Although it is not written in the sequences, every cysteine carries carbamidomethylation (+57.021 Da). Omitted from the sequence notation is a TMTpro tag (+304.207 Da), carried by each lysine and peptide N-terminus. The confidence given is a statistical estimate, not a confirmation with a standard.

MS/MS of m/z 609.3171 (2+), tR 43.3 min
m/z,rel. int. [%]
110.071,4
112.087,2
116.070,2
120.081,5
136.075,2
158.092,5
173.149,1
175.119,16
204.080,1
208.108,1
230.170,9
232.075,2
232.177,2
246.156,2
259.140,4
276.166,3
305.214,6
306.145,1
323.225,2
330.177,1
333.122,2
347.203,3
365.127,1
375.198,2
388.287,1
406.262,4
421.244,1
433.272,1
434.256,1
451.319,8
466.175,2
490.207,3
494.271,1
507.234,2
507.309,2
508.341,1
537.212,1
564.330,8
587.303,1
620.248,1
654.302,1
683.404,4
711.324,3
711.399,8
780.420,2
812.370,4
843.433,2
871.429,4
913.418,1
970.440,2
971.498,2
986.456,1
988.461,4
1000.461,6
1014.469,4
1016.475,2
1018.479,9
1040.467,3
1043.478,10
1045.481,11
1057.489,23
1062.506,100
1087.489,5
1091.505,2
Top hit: TTGFCATR
Est. probability: 0.99
Molecular formula: C45[13C]7H85N13[15N]2O16S
Calculated monoisotopic mass: 1216.6195 Da
Intensity explained: 28%
Bond coverage: 7 of 7
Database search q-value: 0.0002
Species: Mus musculus
Observed mass: 1216.620 Da
Order not fixed by the main ion series: none
Interpreted peaks: 175.119 is y1, 276.166 is y2, 347.203 is y3, 507.234 is y4, 654.302 is y5, 711.324 is y6, 812.370 is y7, 406.262 is b1, 507.309 is b2, 564.330 is b3, 711.399 is b4, 871.429 is b5, 158.092 is y1-NH3, 259.140 is y2-NH3, 330.177 is y3-NH3, 490.207 is y4-NH3, 683.404 is a4, 843.433 is a5, 306.145 is int(TGF), 333.122 is int(CAT), 365.127 is int(GFC), 466.175 is int(TGFC), 112.087 is immonium R-NH3, 120.081 is immonium F, 305.214 is intact tag

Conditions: Species sampled: Mus musculus. Protein digestion was performed with trypsin. The instrument in this experiment was Orbitrap Fusion Lumos.